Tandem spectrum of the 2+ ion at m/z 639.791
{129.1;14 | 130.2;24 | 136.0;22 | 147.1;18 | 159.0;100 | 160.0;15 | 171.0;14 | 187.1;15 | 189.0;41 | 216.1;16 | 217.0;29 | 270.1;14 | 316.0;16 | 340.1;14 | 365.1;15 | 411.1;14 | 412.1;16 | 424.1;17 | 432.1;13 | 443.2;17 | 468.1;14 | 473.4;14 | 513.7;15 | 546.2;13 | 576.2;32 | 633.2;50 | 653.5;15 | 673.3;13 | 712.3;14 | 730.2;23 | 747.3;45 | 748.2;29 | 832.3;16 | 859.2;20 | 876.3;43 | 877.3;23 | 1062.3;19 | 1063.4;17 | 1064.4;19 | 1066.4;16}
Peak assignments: 129.1 [y1-H2O+], 147.1 [y1+], 159.0 [imm. W], 189.0 [a2+], 217.0 [b2+], 365.1 [y3+], 576.2 [y5+], 633.2 [y6+], 730.2 [y7-NH3+], 747.3 [y7+], 876.3 [y8+], 877.3 [y8+ 13C], 1062.3 [y9+]
Match: SEWENGPNFAK
Match confidence: 99%
Formula: C57H79N15O19; Explained intensity: 50%; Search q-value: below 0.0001

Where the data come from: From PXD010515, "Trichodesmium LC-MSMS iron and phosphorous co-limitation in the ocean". In terms of species, the sample is from Trichodesmium erythraeum IMS101. Sample conditions: strain: IMS101. The proteins were cleaved with trypsin. Note that the instrument was Orbitrap Fusion. The fragment scans are low resolution (about ±0.5 m/z).